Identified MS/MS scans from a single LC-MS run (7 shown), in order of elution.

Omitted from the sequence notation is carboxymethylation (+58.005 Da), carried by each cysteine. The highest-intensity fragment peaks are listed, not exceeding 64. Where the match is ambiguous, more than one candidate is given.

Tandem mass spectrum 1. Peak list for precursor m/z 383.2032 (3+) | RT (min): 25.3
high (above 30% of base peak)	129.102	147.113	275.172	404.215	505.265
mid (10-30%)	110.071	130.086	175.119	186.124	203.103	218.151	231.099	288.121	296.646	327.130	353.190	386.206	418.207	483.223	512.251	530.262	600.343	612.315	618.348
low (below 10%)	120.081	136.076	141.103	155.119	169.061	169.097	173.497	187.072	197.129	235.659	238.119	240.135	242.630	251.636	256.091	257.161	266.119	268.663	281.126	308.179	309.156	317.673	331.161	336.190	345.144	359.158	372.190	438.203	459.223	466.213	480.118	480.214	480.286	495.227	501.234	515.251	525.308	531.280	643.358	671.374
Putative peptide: GKEGSALTEGAK
Confidence: secure
Share of listed intensity explained: 65%
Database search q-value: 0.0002
Residues whose order the peaks leave open: G1-K2, E3-G4
Marked peaks: y1-H2O at 129.102, y1-NH3 at 130.086, y1 at 147.113, int. EG-H2O at 169.061, b2-NH3 at 169.097, b2 at 186.124, int. EG at 187.072, int. TE-CO at 203.103, y2 at 218.151, int. TE at 231.099, y3-H2O at 257.161, y3 at 275.172, int. TEG at 288.121, y7-H2O²⁺ at 336.190, int. EGSA at 345.144, int. TEGA at 359.158, b4 at 372.190, y4-H2O at 386.206, y4 at 404.215, b5 at 459.223, y5 at 505.265, b6-H2O at 512.251, b6 at 530.262, y6-H2O at 600.343, y6 at 618.348, y7-H2O at 671.374

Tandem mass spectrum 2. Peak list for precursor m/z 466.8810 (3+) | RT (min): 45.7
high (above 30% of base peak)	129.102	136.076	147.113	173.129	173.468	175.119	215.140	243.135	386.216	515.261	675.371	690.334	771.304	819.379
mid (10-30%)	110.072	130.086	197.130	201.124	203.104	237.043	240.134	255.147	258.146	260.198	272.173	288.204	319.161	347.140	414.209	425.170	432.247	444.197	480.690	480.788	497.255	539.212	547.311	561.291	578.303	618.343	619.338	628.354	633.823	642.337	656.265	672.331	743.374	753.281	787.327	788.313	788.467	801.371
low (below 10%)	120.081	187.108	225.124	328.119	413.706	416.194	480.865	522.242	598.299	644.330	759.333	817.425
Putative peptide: KGCPPDDIENPR
Confidence: secure
Share of listed intensity explained: 24%
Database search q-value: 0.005
Residues whose order the peaks leave open: K1-C3, P5-D6
Marked peaks: y1 at 175.119, y2-NH3 at 255.147, y2 at 272.173, b3 at 347.140, y3 at 386.216, int. PPDD at 425.170, b4 at 444.197, y4-H2O at 497.255, y4 at 515.261, y6 at 743.374, b7 at 771.304

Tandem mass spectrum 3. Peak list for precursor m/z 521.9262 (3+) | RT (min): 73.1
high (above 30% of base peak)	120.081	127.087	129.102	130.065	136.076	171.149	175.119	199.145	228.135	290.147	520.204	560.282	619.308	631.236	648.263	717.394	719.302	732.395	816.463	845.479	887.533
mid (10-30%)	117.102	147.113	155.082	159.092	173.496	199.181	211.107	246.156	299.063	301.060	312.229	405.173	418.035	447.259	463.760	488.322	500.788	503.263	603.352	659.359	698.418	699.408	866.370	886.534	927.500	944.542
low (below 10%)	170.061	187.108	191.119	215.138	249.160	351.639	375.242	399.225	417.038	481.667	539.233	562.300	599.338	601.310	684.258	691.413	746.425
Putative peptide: VKELVEFAQDDDR
Confidence: secure
Share of listed intensity explained: 28%
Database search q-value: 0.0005
Residues whose order the peaks leave open: V1-E6
Marked peaks: imm(F) at 120.081, y1 at 175.119, y2 at 290.147, y6-NH3²⁺ at 351.639, y3 at 405.173, y4 at 520.204, y9-NH3²⁺ at 539.233, y5-NH3 at 631.236, y5 at 648.263, b6 at 698.418, y6 at 719.302, b7 at 845.479, y7 at 866.370

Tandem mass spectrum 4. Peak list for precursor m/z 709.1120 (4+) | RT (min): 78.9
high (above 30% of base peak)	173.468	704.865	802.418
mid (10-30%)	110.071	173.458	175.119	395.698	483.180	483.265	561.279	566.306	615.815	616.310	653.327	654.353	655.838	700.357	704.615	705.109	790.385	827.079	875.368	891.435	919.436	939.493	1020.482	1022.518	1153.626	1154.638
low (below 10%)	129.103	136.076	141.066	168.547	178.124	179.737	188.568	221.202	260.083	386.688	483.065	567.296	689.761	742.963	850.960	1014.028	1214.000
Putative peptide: VTRPQELDLTHQGQPITEHSYLDR
Confidence: probable
Share of listed intensity explained: 46%
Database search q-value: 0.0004
Residues whose order the peaks leave open: V1-D8, H11-Q14, P15-I16, S20-D23
Marked peaks: imm(H) at 110.071, imm(Y) at 136.076, y1 at 175.119, y6-H2O²⁺ at 386.688, y6²⁺ at 395.698, y10²⁺ at 615.815, y5 at 653.327, parent-H2O⁴⁺ at 704.615, parent-NH3⁴⁺ at 704.865, y6 at 790.385, b14²⁺ at 802.418, y15²⁺ at 891.435, y7 at 919.436, b8 at 939.493, b18-NH3²⁺ at 1014.028, y8 at 1020.482, b18²⁺ at 1022.518, b10 at 1153.626, b10 13C at 1154.638

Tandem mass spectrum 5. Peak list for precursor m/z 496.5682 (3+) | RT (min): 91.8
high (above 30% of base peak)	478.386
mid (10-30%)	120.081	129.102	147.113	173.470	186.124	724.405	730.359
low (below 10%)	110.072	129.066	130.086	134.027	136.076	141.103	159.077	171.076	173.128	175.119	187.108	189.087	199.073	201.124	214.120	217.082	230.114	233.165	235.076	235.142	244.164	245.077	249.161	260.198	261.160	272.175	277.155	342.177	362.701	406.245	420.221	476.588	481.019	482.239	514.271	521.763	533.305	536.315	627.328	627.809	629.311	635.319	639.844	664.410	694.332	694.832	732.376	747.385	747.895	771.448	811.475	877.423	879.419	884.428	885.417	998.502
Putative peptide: TDEDTDFKEFLK
Confidence: secure
Share of listed intensity explained: 22%
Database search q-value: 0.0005
Residues whose order the peaks leave open: T1-D2, E3-D4, T5-D6, E9-F10
Marked peaks: imm(F) at 120.081, y1-H2O at 129.102, y1-NH3 at 130.086, y1 at 147.113, a2 at 189.087, b2-H2O at 199.073, b2 at 217.082, y2 at 260.198, y6²⁺ at 406.245, y8²⁺ at 514.271, y4 at 536.315, y10-NH3²⁺ at 627.809, y5 at 664.410, y6 at 811.475

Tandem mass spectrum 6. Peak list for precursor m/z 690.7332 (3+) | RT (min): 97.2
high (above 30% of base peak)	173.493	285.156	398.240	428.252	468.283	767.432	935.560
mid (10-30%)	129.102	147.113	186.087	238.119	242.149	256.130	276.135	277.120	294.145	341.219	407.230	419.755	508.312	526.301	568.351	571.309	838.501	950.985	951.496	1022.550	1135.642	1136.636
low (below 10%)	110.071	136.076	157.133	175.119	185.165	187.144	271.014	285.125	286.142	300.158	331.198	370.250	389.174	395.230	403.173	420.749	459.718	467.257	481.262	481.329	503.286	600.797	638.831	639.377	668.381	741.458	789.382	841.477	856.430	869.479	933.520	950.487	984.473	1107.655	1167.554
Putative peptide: ALEKEPVPSALPPSLIPPSK
Confidence: secure
Share of listed intensity explained: 48%
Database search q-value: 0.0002
Residues whose order the peaks leave open: A1-E5, P6-V7, P8-A10, S14-I16, P18-S19
Marked peaks: y1-H2O at 129.102, y1 at 147.113, a2 at 157.133, int. PSA-H2O at 238.119, int. PSA at 256.130, y3 at 331.198, int. LPPS at 395.230, y8²⁺ at 419.755, y4 at 428.252, b9-H2O²⁺ at 467.257, y9²⁺ at 468.283, int. PPSLI at 508.312, b5 at 571.309, y7 at 741.458, b7 at 767.432, y8 at 838.501, b9-H2O at 933.520, y9 at 935.560, b10 at 1022.550, b11 at 1135.642, b11 13C at 1136.636

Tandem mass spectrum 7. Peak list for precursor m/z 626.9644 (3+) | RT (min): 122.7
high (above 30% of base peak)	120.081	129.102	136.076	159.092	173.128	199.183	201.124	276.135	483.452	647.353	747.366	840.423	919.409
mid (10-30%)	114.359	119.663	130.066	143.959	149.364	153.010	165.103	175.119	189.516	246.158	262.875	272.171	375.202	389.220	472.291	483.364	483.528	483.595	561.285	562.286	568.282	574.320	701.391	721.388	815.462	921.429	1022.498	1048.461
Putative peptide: FQIINNTEGDWWEAR
Confidence: secure
Share of listed intensity explained: 38%
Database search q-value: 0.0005
Residues whose order the peaks leave open: F1-Q2, I4-T7, G9-D10
Marked peaks: imm(F) at 120.081, imm(W) at 159.092, y1 at 175.119, y2 at 246.158, b2 at 276.135, y3 at 375.202, b3 at 389.220, y4 at 561.285, y5 at 747.366, y7 at 919.409, y8 at 1048.461

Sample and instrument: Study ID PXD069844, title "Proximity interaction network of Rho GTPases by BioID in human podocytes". The sample under study is from Homo sapiens. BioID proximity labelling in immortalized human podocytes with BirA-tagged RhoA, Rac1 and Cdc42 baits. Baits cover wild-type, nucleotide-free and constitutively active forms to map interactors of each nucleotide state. Sample details: material: immortalized podocytes, streptavidin pulldown; treatment: BioID bait Rac1; genotype: nucleotide-free mutant. Proteins were digested with trypsin. The mass spectrometer was Orbitrap Fusion.